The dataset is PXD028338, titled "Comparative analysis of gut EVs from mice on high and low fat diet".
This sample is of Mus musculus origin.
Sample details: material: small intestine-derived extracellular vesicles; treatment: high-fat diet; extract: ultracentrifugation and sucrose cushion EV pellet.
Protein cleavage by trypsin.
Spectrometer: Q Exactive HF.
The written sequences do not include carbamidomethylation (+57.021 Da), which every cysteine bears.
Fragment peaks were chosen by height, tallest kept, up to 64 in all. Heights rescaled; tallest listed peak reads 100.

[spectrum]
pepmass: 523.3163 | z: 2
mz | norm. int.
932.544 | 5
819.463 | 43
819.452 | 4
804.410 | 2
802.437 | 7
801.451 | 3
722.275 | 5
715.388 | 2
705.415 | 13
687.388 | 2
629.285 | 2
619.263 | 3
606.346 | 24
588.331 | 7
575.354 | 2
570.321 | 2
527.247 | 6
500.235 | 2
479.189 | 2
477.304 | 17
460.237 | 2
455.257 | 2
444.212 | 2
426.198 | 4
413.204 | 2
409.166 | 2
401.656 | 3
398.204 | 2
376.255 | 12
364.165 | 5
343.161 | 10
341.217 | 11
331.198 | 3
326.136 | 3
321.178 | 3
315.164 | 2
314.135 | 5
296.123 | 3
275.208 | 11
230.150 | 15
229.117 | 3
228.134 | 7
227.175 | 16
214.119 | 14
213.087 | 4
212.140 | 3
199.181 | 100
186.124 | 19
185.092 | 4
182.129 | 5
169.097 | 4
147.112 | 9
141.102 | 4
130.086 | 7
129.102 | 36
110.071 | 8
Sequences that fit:
1. LINVETTKK, probability 99%
Modifications: none | Calculated mass: 1044.6179 Da | Matched intensity: 72% | Bond coverage: 8 of 8 | Residues whose order the peaks leave open: none
Interpreted peaks:
- 199.18: a2
- 129.10: y1-H2O
- 606.35: y5
- 186.12: internal-NV-CO
- 477.30: y4
- 227.18: b2
- 230.15: y4-H2O^2
- 214.12: internal-NV
- 705.42: y6
- 376.26: y3
- 341.22: b3
- 275.21: y2
- 343.16: internal-NVE
- 147.11: y1
- 802.44: y7-NH3
- 228.13: internal-IN
- 130.09: y1-NH3
- 588.33: y5-H2O
- 932.54: y8
- 819.45: y7
- 331.20: internal-TTK
- 229.12: internal-VE
- 801.45: y7-H2O
- 460.24: internal-ETTK
- 444.21: internal-NVET